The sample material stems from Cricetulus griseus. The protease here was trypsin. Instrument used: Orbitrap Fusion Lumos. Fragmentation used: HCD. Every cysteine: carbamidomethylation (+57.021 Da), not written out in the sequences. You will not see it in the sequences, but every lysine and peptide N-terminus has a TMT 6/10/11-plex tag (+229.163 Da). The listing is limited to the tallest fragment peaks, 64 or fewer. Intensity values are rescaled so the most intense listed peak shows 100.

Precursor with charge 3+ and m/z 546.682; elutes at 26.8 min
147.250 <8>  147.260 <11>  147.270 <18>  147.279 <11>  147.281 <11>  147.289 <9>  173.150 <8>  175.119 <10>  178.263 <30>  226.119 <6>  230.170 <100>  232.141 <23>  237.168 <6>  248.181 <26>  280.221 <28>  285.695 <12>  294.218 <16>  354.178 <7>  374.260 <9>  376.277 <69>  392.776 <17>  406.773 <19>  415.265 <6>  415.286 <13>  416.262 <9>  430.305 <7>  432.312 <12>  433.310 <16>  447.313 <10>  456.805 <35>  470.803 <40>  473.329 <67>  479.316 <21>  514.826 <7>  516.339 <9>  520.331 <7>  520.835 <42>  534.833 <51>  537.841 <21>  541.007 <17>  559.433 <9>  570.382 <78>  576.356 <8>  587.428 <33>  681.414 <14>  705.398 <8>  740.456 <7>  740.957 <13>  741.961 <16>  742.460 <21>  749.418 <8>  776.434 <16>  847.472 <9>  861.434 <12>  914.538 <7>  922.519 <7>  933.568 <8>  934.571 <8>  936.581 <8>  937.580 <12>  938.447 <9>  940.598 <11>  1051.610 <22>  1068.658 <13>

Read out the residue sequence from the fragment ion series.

The precursor ion (m/z 546.682, charge 3+) has a neutral mass of 1637.024 Da.

y ladder from the C-terminus, baseline water + proton = 19.018:
y1 376.277: +357.259 = K(+229.16)
y2 473.329: +97.052 = P
y3 570.382: +97.053 = P
y ion 1051.610: +481.228 = unidentified residues
Beyond the last y ion, up to the whole peptide (MH+): 586.42 = K(+229.16) with the terminal +229.16

b series (read from the N-terminus; start 1.007, a proton):
b1 587.428: +586.421 = K(+229.16) with the terminal +229.16
b ion 940.598: +353.170 = unidentified residues
b ion 1068.658: +128.060 = Q
Beyond the last b ion, up to the whole peptide (MH+, less water): 551.36 = unidentified residues

That gives K[gap 353.170]QPPK; these steps do not settle the rest.

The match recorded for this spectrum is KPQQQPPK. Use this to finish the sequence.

- PQQ: calculated 353.170, observed 353.170
Total: 1637.023 Da calculated, 1637.024 Da from the precursor.

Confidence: 99%
Fragment ions:
230.170,whole tag
237.168,y2++
285.695,y3++
294.218,b1++
354.178,int(PQQ)
376.277,y1
406.773,b3++
470.803,b4++
473.329,y2
534.833,b5++
541.007,precursor-NH3+++
559.433,a1
570.382,y3
587.428,b1
681.414,y4-NH3
940.598,b4
1051.610,y7
1068.658,b5